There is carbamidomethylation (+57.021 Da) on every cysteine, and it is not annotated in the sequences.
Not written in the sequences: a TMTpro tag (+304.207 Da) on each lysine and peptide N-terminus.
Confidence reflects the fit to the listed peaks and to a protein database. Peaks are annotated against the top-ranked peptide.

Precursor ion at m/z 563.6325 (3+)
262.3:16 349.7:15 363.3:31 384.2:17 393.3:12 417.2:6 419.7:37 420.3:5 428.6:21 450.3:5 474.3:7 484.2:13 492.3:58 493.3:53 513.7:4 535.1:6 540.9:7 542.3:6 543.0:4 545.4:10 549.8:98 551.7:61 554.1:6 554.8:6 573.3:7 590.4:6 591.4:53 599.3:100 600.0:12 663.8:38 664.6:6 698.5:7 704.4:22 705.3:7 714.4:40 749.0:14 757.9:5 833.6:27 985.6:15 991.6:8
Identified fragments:
- 262.3: y2
- 363.3: y3
- 393.3: b4^2
- 417.2: y7^2
- 474.3: y4-H2O
- 484.2: b6-H2O^2
- 492.3: y4
- 540.9: b7-H2O^2
- 549.8: b7^2
- 590.4: b8-H2O^2
- 591.4: y5
- 599.3: b8^2
- 663.8: b9^2
- 698.5: b3
- 704.4: y6
- 705.3: y6 13C
- 714.4: b10^2
- 749.0: b11-H2O^2
- 757.9: b11^2
- 833.6: y7
- 985.6: b6
- 991.6: y9
Peptide call: FVM[+15.9949]SAELVETSR [almost certain]
Molecular formula: C67[13C]7H122N16[15N]2O24S | Calculated monoisotopic mass: 1687.8776 Da | Precursor mass error: -1.1 ppm | Matched intensity: 68% | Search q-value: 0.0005 | Measured neutral mass: 1687.876 Da | Residues the ladder does not order: F1-M3

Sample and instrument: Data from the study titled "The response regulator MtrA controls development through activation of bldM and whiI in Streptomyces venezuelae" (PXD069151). Taxonomy: Streptomyces venezuelae. Mycelium from 5-day agar colonies lysed (SDS, French press, boiling), methanol/chloroform precipitated, trypsin digested, TMT16plex (12 channels) labelled, pooled, high-pH reversed-phase fractionated, analysed on Orbitrap Eclipse with RTS. Recorded for this sample: strain: NRRL B-65442; material: mycelium from agar colonies; time: 5 days; mixed channels: wild type and mtrA deletion, each on MYM agar and R2YE agar; genome: NZ_CP018074.1. Peptides were generated by digestion with trypsin. Spectra were acquired by CID fragmentation; the instrument was Orbitrap Eclipse. The fragment scans are low resolution (about ±0.5 m/z).